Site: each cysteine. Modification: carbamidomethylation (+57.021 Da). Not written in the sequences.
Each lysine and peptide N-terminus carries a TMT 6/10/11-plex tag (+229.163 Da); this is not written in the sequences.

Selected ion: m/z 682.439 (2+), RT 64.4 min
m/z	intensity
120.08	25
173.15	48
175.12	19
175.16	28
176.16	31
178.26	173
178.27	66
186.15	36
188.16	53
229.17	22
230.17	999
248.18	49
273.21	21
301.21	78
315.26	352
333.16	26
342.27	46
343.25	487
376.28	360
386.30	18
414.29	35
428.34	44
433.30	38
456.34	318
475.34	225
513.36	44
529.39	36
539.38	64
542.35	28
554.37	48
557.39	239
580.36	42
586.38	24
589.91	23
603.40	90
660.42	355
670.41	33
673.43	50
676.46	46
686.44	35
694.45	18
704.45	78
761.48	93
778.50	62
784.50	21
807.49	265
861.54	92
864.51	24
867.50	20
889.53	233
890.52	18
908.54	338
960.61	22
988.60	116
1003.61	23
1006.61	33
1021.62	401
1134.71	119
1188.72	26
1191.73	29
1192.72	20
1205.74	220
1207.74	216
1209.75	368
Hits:
#1 ILTFGQVK	99%
Calculated monoisotopic mass: 1362.8641 Da
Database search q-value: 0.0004
What each peak is:
imm F 120.08
tag ion 230.17
a1 315.26
int FGQ 333.16
b1 343.25
y1 376.28
a2 428.34
b2 456.34
y2 475.34
a3 529.39
b3-H2O 539.38
b3 557.39
y3-NH3 586.38
y3 603.40
y4 660.42
precursor-H2O^2 673.43
a4 676.46
b4-H2O 686.44
b4 704.45
b5 761.48
y5 807.49
a6 861.54
b6 889.53
y6-H2O 890.52
y6 908.54
a7 960.61
b7 988.60
y7-H2O 1003.61
y7 1021.62

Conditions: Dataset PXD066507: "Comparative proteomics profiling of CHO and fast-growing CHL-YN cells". Sample organism: Cricetulus griseus. Experimental condition: tmt channels: CHO-K1-IgG cells, CHL-YN-IgG cells, lung tissue (triplicates); fraction: 23. Enzymatic digestion was performed using trypsin. Instrument: Orbitrap Fusion Lumos (fragmentation by HCD).